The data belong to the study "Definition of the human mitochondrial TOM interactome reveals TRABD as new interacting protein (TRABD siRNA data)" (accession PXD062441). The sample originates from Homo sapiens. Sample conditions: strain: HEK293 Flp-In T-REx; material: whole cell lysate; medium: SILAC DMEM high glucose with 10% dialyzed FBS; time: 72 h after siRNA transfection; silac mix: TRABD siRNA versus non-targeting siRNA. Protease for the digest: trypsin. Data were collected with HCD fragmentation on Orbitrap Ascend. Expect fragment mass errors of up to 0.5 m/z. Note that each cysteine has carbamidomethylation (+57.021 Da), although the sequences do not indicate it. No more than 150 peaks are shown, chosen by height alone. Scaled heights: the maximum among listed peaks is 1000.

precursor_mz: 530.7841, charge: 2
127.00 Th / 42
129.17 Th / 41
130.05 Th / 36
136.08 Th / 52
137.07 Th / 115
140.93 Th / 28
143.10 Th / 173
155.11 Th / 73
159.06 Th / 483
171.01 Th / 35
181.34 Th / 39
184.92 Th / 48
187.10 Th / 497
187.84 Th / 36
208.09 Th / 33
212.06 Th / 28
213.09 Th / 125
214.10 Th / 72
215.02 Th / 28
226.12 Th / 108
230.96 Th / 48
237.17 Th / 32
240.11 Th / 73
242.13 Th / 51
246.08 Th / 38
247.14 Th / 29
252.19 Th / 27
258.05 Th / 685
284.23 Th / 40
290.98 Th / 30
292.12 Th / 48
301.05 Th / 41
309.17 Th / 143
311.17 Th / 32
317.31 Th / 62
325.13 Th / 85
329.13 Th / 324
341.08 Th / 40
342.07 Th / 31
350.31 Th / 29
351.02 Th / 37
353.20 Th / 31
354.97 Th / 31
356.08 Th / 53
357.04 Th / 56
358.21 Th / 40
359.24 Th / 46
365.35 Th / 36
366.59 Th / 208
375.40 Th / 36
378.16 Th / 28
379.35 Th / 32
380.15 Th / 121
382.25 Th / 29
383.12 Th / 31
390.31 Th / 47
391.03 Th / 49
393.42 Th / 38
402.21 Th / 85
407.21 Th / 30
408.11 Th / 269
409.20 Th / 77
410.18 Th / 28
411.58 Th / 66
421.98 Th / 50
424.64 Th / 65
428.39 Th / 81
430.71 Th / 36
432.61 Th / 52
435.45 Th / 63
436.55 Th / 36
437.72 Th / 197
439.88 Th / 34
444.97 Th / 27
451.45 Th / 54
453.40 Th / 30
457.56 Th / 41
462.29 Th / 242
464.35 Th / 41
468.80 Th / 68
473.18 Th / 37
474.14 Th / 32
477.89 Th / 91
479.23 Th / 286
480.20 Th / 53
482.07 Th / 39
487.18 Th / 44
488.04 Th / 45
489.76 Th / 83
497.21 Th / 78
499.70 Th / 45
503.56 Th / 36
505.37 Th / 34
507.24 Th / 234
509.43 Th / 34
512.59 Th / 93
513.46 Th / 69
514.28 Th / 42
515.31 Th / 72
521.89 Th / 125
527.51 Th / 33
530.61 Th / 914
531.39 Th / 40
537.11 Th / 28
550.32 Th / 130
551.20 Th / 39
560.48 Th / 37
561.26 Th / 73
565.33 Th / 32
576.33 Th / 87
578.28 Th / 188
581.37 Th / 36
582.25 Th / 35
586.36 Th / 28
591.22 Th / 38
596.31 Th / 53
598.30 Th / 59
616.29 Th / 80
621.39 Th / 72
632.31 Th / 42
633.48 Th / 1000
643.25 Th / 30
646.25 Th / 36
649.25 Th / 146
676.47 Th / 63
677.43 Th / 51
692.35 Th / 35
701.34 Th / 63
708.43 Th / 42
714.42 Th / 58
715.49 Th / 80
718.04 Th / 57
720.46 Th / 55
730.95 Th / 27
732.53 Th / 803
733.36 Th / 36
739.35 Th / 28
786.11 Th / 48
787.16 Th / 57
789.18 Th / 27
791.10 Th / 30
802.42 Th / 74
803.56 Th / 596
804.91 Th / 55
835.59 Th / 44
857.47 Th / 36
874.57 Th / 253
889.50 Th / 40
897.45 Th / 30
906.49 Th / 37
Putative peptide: DAAAVGNHVAK[Label:13C(6)15N(2)]
Probability: 99%
Lower-ranked matches: nothing close
Mods: a heavy SILAC label on K11
Precursor error: -1.5 ppm
Backbone bonds with an ion: 9 of 10
Observed mass: 1059.554 Da
Order not fixed by the main ion series: D1-A2
Explained peaks: 137.07 y1-H2O, 155.11 y1, 159.06 a2, 187.10 b2, 226.12 y2, 240.11 b3-H2O, 258.05 b3, 311.17 b4-H2O, 325.13 y3, 329.13 b4, 402.21 y8^2+, 428.39 b5, 437.72 y9^2+, 462.29 y4, 521.89 parent-H2O^2+, 576.33 y5, 633.48 y6, 732.53 y7, 733.36 y7 13C, 803.56 y8, 874.57 y9, 906.49 b10